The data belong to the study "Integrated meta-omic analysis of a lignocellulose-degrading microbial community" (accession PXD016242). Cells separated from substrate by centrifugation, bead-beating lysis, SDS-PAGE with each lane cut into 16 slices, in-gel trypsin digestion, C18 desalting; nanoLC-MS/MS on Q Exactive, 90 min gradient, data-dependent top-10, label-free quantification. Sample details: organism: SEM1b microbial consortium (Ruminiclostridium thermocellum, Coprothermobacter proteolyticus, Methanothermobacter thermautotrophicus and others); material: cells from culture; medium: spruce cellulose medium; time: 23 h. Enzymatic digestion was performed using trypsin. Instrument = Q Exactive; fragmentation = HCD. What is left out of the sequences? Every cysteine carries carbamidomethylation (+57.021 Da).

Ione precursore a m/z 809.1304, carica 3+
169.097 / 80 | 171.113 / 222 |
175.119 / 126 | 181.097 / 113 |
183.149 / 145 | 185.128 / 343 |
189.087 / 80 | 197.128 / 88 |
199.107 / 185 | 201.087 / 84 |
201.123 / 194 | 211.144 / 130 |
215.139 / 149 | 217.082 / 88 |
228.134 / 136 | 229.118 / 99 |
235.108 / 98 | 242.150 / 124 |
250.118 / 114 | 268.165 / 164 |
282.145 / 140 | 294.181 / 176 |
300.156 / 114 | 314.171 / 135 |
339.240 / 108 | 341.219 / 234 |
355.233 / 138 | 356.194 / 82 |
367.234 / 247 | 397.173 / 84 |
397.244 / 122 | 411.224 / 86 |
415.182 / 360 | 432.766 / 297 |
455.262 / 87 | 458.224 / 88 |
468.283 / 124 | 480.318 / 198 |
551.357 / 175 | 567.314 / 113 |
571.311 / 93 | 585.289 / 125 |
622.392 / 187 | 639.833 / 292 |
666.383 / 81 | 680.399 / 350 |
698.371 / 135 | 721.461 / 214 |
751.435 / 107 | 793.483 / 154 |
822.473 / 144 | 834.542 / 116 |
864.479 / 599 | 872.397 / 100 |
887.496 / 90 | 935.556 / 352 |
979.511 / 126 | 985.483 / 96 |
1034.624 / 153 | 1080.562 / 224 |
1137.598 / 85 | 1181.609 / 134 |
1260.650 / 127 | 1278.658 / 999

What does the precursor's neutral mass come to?
Neutral mass: 2424.369 Da; formula: (m/z − 1.00728) × 3.

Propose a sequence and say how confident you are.
IAEPLGVIAAVIPTTN(deam)PTSTAIFK
ID confidence: 0.99

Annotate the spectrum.
185.13: b2; 242.15: AAV internal; 268.17: PLG internal; 282.15: PTT-H2O internal; 294.18: y2; 300.16: PTT internal; 314.17: b3; 341.22: GVIA internal; 355.23: VIAA internal; 367.23: PLGV internal; 411.22: b4; 415.18: PTTN(deam) internal; 458.22: PTSTA internal; 480.32: PLGVI internal; 551.36: PLGVIA internal; 571.31: PTSTAI internal; 639.83: y12 2+; 666.38: y6; 680.40: b7; 793.48: b8; 864.48: y8; 935.56: b10; 979.51: y9; 1034.62: b11; 1080.56: y10; 1181.61: y11; 1260.65: y12-H2O; 1278.66: y12